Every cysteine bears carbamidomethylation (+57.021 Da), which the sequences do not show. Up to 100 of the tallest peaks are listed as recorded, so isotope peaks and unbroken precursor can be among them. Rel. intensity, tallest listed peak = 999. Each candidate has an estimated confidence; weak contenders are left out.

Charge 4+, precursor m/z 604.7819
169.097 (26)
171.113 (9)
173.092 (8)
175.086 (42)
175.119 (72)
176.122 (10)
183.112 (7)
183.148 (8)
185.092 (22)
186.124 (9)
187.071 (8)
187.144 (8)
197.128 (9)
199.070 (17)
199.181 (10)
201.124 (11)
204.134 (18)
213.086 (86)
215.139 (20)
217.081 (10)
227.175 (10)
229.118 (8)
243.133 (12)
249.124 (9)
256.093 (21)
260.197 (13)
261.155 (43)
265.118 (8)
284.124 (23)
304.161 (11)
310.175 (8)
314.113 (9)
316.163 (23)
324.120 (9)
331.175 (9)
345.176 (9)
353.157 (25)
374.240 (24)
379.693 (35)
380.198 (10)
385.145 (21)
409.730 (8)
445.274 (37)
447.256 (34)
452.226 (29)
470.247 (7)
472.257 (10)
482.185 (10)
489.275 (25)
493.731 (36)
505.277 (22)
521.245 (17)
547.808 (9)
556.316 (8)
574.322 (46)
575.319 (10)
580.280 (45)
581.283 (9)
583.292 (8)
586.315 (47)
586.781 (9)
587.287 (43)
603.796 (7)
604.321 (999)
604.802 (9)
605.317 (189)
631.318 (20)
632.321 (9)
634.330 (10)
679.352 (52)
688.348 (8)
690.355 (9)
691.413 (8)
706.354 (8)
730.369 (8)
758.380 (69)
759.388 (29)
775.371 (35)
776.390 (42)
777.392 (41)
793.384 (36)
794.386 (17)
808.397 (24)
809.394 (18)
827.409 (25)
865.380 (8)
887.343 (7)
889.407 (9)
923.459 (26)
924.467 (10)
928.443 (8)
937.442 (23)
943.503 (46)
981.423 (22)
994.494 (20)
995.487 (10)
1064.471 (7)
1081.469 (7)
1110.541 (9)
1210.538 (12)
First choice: SQHVQVEEGSEPDAFW(+15.99)EALGGK
Certainty: very likely
Elemental formula: C105H154N28O38
Mass error: +0.3 ppm
Backbone bonds with an ion: 16 of 21
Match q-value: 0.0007
Protein: Gelsolin (Gsn, P13020)
Residues: 625-646
Protein's organism: Mus musculus
Neutral mass: 2415.098 Da
Residues the ladder does not order: S1-H3, G9-S10, P12-D13, G21-K22
Identified fragments: y2 204.134, y3 261.155, y4 374.240, y5 445.274, y6 574.322, y7 776.390, y8 923.459, y9 994.494, b3 353.157, b4 452.226, b5 580.280, b6 679.352, b7 808.397, b8 937.442, b10 1081.469, b11 1210.538, y2-H2O 186.124, y6-H2O 556.316, y7-H2O 758.380, y7-H2O++ 379.693, b2-NH3 199.070, b6-H2O++ 331.175, b10-NH3 1064.471, PDA internal 284.124, y7-H2O++ 13C 380.198, b5 13C 581.283, y7-H2O 13C 759.388, y7 13C 777.392, b7 13C 809.394, y8 13C 924.467

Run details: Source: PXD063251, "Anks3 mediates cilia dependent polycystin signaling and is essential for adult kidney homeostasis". The origin of the sample is Mus musculus. Conditions of this sample: strain: Pkd1 flox/flox; Pax8rtTA; TetOCre; material: primary kidney cell culture; extract: anti-Anks3 immunoprecipitate, 75 kDa gel band. Digestion protease: trypsin. Recorded on Q Exactive Plus.